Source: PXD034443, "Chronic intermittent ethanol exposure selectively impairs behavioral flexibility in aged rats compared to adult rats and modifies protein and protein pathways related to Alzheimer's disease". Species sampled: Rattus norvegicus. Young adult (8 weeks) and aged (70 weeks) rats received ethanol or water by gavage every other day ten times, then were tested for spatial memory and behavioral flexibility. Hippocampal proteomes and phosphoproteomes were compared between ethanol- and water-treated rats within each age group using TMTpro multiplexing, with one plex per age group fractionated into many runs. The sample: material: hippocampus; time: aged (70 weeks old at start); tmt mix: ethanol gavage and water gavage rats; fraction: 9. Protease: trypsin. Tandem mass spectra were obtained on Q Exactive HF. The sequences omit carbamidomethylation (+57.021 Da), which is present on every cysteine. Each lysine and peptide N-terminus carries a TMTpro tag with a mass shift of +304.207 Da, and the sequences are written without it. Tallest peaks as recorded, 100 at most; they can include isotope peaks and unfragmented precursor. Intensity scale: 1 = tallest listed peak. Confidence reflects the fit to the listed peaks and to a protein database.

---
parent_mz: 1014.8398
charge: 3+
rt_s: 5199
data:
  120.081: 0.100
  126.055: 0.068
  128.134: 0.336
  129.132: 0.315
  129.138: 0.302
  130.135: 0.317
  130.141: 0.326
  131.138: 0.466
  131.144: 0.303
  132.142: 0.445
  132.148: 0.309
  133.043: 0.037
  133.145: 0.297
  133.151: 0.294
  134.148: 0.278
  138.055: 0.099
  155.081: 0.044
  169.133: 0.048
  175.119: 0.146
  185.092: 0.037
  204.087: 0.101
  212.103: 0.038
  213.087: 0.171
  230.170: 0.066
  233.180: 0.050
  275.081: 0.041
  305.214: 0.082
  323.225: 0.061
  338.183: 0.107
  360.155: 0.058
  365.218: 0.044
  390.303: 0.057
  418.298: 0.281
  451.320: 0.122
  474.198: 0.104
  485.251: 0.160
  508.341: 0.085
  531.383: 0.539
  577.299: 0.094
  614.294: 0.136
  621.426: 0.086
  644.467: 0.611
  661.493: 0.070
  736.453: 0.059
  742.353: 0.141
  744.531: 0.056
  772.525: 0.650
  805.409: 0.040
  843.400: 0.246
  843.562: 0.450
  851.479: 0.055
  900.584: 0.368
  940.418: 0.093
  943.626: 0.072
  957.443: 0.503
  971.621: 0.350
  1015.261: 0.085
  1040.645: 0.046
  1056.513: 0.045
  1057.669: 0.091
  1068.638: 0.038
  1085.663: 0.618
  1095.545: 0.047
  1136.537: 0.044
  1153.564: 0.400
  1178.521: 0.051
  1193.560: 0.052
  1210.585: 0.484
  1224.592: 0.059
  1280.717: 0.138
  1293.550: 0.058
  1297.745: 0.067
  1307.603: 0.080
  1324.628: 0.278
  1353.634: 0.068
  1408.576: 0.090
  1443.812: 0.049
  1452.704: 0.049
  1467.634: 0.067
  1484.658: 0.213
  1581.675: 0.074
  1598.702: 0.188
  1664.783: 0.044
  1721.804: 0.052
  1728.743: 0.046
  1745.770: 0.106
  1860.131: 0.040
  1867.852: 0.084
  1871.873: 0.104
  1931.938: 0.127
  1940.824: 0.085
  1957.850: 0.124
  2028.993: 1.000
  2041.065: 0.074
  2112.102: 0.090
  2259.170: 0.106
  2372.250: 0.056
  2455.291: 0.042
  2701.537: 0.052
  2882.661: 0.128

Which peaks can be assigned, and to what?
175.119 y_1 +R; 338.183 y_2 +Y; 485.251 y_3 +F; 614.294 y_4 +E; 742.353 y_5 +Q; 843.400 y_6 +T; 957.443 y_7 +N; 1056.513 y_8 +V; 1153.564 y_9 +P; 1210.585 y_10 +G; 1324.628 y_11 +N; 1484.658 y_12 +C; 1598.702 y_13 +N; 1745.770 y_14 +F; 1957.850 y_16 +PD; 418.298 b_1 +L; 531.383 b_2 +L; 644.467 b_3 +L; 772.525 b_4 +Q; 843.562 b_5 +A; 900.584 b_6 +G; 971.621 b_7 +A; 1085.663 b_8 +N; 1297.745 b_10 +PD; 940.418 y_7-NH3; 1136.537 y_9-NH3; 1193.560 y_10-NH3; 1307.603 y_11-NH3; 1467.634 y_12-NH3; 1581.675 y_13-NH3; 1728.743 y_14-NH3; 1940.824 y_16-NH3; 1068.638 b_8-NH3; 1280.717 b_10-NH3; 390.303 a_1; 744.531 a_4; 943.626 a_7; 1057.669 a_8; 155.081 int. GP; 185.092 int. PD-CO; 212.103 int. NP; 213.087 int. PD; 275.081 int. NC; 360.155 int. PDF; 474.198 int. NPDF; 120.081 imm F; 133.043 imm C(cam); 305.214 whole tag; 128.134 reporter; 129.132 reporter; 129.138 reporter; 130.135 reporter; 130.141 reporter; 131.138 reporter; 131.144 reporter; 132.142 reporter; 132.148 reporter; 133.145 reporter; 133.151 reporter; 134.148 reporter

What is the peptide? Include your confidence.
LLLQAGANPDFNCNGPVNTQEFYR [99%]